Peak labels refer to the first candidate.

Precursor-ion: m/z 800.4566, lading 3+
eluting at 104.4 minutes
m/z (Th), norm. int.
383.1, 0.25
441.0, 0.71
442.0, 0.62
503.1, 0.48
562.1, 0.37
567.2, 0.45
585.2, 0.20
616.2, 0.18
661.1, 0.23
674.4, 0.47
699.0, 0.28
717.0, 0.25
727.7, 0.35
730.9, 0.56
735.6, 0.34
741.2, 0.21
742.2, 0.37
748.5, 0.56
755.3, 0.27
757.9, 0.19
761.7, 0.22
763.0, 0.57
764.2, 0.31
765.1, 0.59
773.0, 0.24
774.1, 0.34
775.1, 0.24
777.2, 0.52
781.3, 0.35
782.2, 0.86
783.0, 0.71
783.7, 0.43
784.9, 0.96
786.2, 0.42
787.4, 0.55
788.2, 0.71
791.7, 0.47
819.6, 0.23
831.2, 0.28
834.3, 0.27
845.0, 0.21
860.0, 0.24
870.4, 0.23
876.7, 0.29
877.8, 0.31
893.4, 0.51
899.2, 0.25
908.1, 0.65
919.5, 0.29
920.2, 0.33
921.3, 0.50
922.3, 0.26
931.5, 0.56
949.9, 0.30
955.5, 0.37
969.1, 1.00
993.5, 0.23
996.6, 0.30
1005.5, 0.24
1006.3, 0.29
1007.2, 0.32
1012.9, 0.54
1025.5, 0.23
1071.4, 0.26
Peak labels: y6+ (562.1) | y9+ +IFV (921.3) | y13++ (661.1) | y17++ (860.0) | y18++ +P (908.1) | b5+ (585.2) | b7+ +PV (781.3) | b16++ (870.4) | b17++ +V (919.5) | b19++ +AT (1005.5) | y18-H2O++ (899.2) | b19-H2O++ (996.6) | y9+ isotope (922.3)
Candidate sequences:
  (cam)-VTLTLPVLNAAQSIIFVATGEGK - low
Neutral mass: 2398.348 Da

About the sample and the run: Digestion of the proteins employed trypsin. Fragmentation technique: CID. Fragment m/z values are accurate only to about 0.5.